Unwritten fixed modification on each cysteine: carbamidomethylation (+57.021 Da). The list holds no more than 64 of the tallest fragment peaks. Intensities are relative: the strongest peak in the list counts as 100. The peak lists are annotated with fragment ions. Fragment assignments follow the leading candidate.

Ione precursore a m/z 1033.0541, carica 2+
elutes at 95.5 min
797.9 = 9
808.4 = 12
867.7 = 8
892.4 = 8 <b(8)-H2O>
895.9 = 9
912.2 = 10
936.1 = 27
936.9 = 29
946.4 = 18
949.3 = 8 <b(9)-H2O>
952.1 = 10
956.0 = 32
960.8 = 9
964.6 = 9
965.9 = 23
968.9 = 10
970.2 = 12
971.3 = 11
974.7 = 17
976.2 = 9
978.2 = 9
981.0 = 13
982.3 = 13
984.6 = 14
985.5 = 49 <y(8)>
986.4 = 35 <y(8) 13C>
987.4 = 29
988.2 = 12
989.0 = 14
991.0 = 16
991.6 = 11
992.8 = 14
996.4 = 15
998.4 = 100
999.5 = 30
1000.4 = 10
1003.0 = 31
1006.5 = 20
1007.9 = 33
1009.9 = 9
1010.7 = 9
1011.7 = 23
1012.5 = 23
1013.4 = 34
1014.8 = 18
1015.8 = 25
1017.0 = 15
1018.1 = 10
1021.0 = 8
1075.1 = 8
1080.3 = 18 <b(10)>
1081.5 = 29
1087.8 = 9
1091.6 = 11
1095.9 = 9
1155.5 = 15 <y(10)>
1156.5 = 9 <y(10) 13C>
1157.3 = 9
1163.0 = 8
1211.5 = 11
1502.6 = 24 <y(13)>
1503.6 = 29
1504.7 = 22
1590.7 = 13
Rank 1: ALQYSPSYGIPELLSWLK
Reliability: 60%
Measured neutral mass: 2064.094 Da

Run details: The sample: material: liver. The digesting enzyme was trypsin. Precursors were fragmented using CID. Low-resolution MS/MS; allow 0.5 m/z on fragment masses.